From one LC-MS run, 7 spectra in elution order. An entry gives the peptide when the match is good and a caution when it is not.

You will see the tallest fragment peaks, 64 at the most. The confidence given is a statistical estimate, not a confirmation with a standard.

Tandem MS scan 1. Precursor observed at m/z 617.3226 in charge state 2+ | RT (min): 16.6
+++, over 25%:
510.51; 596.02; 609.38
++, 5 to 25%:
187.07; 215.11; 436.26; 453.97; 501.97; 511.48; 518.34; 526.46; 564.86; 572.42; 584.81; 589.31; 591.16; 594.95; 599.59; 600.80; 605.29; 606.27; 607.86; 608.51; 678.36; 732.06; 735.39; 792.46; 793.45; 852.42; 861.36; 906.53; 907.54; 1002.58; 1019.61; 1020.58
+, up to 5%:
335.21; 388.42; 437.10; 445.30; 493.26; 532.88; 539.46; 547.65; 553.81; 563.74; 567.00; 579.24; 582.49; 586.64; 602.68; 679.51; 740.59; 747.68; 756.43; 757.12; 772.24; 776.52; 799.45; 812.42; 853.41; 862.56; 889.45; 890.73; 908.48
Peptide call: TILNNGK[Carbamidomethyl]TC[Carbamidomethyl]R, probability 0.70
Peaks accounted for: 335.21 (y2 +C[Carbamidomethyl]R), 436.26 (y3 +T), 678.36 (y5 +GK[Carbamidomethyl]), 792.46 (y6 +N), 906.53 (y7 +N), 453.97 (y7^2+), 1019.61 (y8 +L), 510.51 (y8^2+), 567.00 (y9^2+ +I), 215.11 (b2 +TI), 889.45 (y7-NH3), 1002.58 (y8-NH3), 187.07 (a2), 608.51 (precursor-H2O^2+), 437.10 (y3 13C), 679.51 (y5 13C), 793.45 (y6 13C), 907.54 (y7 13C), 1020.58 (y8 13C)

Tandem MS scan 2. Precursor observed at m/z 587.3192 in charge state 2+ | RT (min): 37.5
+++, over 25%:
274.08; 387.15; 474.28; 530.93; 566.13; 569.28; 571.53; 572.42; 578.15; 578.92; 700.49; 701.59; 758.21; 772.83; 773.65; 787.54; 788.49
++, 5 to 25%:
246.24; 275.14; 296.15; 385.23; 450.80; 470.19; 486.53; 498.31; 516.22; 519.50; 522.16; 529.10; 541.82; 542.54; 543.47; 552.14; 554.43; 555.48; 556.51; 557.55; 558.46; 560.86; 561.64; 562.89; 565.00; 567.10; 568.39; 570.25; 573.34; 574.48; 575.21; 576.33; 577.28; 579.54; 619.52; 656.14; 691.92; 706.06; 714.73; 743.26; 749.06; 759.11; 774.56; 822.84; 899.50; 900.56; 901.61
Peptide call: none found

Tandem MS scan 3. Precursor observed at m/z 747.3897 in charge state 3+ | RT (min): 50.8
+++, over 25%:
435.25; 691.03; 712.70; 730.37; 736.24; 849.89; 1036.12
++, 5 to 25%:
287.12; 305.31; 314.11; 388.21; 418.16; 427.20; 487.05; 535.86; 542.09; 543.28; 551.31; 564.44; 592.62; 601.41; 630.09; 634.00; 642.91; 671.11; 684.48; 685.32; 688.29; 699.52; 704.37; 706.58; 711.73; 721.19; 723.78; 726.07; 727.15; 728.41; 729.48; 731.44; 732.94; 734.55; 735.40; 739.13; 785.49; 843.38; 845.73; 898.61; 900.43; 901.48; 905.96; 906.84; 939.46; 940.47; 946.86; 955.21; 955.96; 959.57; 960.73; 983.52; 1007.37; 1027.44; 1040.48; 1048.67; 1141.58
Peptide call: AVC[Carbamidomethyl]VLK[Carbamidomethyl]GDGPVQGTIHFEQK, probability 0.50; else AVC[Carbamidomethyl]VLKGD[Carbamidomethyl]GPVQGTIHFEQK, probability 0.05; else AVC[Carbamidomethyl]VLKGDGPVQGTIH[Carbamidomethyl]FEQK, probability 0.05
The peaks do not settle the modification site.
Peaks accounted for under the best match: 551.31 (y4), 688.29 (y5 +H), 959.57 (y8 +GTI), 671.11 (y12^2+), 849.89 (y15^2+ +K[Carbamidomethyl]GD), 905.96 (y16^2+ +L), 691.03 (y18^3+ +C[Carbamidomethyl]V), 785.49 (b7), 900.43 (b8 +D), 845.73 (b16^2+), 983.52 (b18^2+ +FE), 939.46 (b9-H2O), 728.41 (b6 or y13^2+), 901.48 (b8 13C), 960.73 (y8 13C)

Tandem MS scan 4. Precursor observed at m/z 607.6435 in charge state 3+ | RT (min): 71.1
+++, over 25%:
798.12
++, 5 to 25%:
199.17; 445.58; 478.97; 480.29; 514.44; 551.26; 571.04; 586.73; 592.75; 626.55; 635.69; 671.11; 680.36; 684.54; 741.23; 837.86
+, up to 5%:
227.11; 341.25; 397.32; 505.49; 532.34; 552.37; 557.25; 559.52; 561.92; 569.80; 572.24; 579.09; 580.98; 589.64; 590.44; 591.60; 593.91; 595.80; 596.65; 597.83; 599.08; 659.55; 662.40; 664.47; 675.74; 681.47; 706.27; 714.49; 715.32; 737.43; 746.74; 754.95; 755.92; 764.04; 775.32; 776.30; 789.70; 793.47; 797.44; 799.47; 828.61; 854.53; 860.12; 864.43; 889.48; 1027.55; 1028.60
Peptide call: not identified

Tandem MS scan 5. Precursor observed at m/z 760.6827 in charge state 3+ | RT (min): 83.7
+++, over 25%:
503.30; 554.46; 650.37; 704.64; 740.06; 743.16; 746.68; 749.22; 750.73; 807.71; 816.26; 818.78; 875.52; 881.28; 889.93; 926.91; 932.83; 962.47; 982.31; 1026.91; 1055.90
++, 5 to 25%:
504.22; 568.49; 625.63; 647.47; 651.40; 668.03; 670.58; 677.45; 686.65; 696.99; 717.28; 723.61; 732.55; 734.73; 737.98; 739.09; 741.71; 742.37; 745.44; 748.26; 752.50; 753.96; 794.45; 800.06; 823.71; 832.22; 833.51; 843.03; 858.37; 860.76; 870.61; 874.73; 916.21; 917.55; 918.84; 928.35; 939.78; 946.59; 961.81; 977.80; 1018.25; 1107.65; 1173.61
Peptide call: [Carbamyl]-GKEAPFTHFDPSC[Carbamidomethyl]LFPAC[Carbamidomethyl]R, probability 0.25; else GK[Carbamyl]EAPFTHFDPSC[Carbamidomethyl]LFPAC[Carbamidomethyl]R, probability 0.15
The peaks do not settle the modification site.
Peaks accounted for under the best match: 503.30 (y4), 650.37 (y5 +F), 1107.65 (y9), 554.46 (y9^2+), 753.96 (y12^2+ +HFD), 926.91 (y15^2+ +PFT), 1026.91 (y17^2+ +EA), 1173.61 (b10), 816.26 (b14^2+), 504.22 (y4 13C), 651.40 (y5 13C)

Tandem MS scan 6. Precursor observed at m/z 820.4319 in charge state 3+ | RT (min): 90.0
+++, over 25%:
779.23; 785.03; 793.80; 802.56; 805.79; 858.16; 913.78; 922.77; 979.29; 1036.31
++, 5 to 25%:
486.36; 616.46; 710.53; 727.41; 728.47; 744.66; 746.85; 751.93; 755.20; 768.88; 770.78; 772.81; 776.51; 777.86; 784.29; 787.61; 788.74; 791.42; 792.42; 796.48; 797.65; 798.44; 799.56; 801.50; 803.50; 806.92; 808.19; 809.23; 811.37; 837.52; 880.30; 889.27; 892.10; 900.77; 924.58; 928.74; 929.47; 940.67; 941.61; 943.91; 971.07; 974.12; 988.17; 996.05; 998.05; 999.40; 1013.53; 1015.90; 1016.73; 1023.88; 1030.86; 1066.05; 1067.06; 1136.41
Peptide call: GMSLNLEPDN[Deamidated]VGVVVFGNDKLIK, probability 0.40; else GMSLNLEPDNVGVVVFGN[Deamidated]DKLIK, probability 0.40
The peaks do not settle the modification site.
Peaks accounted for under the best match: 787.61 (y7), 751.93 (y14^2+), 858.16 (y16^2+ +PD), 979.29 (y18^2+ +LE), 1036.31 (y19^2+ +N), 1136.41 (y21^2+ +SL), 727.41 (b7-H2O), 922.77 (y17^2+ or b18^2+)

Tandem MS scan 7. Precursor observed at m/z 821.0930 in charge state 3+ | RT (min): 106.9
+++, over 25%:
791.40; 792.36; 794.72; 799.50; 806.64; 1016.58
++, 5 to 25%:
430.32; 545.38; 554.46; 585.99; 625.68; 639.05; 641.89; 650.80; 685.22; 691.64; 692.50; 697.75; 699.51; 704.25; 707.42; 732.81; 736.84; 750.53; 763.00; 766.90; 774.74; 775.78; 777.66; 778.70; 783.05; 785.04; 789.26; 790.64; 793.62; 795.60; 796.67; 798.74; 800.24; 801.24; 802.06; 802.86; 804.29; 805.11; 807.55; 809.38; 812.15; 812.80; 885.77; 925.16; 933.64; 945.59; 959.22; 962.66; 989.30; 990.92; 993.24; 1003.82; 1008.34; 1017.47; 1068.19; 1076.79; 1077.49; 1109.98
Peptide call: LKGADPEETILNAFK[Carbamyl]VFDPEGK, probability 0.40
Peaks accounted for: 430.32 (y4), 545.38 (y5 +D), 692.50 (y6 +F), 791.40 (y7 +V), 962.66 (y8 +K[Carbamyl]), 989.30 (y17^2+), 750.53 (b14^2+), 885.77 (b16^2+ +K[Carbamyl]V), 959.22 (b17^2+ +F), 1016.58 (b18^2+ +D), 945.59 (y8-NH3)

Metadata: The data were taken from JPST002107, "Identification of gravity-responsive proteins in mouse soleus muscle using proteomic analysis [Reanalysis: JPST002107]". Species sampled: Mus musculus. The digest was prepared with trypsin. Recorded with CID fragmentation (instrument: LTQ Orbitrap Elite). MS2 resolution: low (0.5 m/z tolerance).